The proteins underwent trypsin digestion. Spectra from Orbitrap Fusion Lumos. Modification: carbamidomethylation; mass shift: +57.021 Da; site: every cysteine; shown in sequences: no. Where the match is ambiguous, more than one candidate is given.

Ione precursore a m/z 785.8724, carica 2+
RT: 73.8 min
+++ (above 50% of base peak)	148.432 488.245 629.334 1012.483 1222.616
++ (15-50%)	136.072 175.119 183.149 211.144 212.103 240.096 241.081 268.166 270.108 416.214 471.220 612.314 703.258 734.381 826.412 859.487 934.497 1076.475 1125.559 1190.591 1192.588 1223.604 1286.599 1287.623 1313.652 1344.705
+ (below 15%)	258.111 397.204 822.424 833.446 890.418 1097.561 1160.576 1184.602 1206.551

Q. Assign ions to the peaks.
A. y1 +R = 175.12; y4 +PTD = 488.25; y6 +FV = 734.38; y7 +V = 833.45; y8 +T = 934.50; y9 +Y = 1097.56; y10 +S = 1184.60; y11 +E = 1313.65; b2 +QE = 258.11; y4-NH3 = 471.22; b2-H2O = 240.10; b2-NH3 = 241.08

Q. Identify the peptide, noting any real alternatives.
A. QEESYTVFVPTDR (confident)

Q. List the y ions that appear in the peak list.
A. y1, y4, y6, y7, y8, y9, y10 and y11.